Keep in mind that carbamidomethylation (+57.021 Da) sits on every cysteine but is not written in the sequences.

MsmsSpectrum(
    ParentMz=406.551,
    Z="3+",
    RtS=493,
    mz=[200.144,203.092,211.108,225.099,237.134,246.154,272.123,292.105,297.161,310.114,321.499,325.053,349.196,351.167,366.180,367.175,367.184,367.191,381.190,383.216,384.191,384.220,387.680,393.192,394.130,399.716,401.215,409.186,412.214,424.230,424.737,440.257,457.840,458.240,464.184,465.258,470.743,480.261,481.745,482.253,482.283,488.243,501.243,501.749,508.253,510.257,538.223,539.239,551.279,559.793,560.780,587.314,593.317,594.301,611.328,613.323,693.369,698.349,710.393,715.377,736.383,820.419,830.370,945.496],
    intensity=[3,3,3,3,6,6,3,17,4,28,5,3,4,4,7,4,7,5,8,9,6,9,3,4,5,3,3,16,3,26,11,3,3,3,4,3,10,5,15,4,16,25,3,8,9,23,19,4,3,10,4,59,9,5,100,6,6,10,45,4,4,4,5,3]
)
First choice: VVGDHVEVHAR
ID confidence: 99%
Could also be: none in contention
Modifications: none | Molecular formula: C52H84N18O16 | Bond coverage: 9 of 10 | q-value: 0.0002 | Neutral mass: 1216.631 Da | Order not fixed by the main ion series: A10-R11
Fragment matches: 237.134 -> int HV; 246.154 -> y(2)+; 272.123 -> int VGD; 297.161 -> y(5)-H2O++; 310.114 -> int GDH; 321.499 -> y(8)+++; 366.180 -> int HVE; 383.216 -> y(3)+; 409.186 -> int VGDH; 424.230 -> y(7)++; 465.258 -> y(4)-NH3+; 480.261 -> a(5)+; 481.745 -> y(8)++; 482.283 -> y(4)+; 501.243 -> y(9)-H2O++; 501.749 -> y(9)-NH3++; 508.253 -> b(5)+; 510.257 -> y(9)++; 551.279 -> y(10)-NH3++; 559.793 -> y(10)++; 593.317 -> y(5)-H2O+; 594.301 -> y(5)-NH3+; 611.328 -> y(5)+; 693.369 -> y(6)-NH3+; 710.393 -> y(6)+

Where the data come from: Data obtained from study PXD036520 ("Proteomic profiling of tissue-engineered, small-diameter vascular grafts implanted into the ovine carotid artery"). Taxonomy: Ovis aries. Protein cleavage by trypsin. Spectra were acquired on timsTOF Pro.